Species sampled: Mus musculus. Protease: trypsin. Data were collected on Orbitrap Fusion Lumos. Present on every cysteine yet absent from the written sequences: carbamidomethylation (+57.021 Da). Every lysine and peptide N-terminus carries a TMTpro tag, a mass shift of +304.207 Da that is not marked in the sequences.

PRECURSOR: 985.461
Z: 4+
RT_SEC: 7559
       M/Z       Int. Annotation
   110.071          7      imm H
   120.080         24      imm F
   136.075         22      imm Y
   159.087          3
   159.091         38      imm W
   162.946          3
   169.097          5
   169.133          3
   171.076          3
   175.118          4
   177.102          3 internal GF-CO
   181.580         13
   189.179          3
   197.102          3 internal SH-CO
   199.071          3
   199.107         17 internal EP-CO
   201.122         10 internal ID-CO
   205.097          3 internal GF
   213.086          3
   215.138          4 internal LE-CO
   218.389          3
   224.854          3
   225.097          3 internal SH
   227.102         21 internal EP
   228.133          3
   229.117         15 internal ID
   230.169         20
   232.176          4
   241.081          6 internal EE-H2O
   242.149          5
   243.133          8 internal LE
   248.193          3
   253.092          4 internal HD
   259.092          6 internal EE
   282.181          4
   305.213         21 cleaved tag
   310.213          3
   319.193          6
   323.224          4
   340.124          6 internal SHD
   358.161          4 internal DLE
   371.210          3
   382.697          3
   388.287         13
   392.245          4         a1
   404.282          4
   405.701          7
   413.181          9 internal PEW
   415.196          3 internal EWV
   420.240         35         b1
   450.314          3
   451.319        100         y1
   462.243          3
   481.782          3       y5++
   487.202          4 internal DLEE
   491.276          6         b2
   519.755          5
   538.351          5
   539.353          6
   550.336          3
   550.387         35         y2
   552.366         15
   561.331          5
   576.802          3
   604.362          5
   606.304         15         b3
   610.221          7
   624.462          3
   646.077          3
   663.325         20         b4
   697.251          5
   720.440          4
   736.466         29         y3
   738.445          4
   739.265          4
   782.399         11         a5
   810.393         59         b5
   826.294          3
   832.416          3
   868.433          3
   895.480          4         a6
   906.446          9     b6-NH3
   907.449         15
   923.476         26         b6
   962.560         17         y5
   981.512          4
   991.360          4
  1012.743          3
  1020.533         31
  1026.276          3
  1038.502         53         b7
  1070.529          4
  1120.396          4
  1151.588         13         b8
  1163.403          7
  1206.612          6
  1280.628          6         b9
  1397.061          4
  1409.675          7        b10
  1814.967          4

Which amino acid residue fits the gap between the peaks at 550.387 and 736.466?
Here the gap is 186.079, a match for tryptophan (W) with its residue mass of 186.079.

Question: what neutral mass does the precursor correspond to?
The expression (m/z − 1.00728) × 4 evaluates to 3937.815 Da.

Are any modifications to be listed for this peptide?
Yes. On the peptide: deamidation on N1.

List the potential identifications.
{"N[Deamidated]ADGFIDLEEYIGDMYSHDGNADEPEWVK": "99%"}

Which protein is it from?
Calumenin (Calu, O35887), residues 203 to 231.

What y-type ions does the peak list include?
y1, y2, y3 and y5.

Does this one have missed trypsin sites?
No site was missed.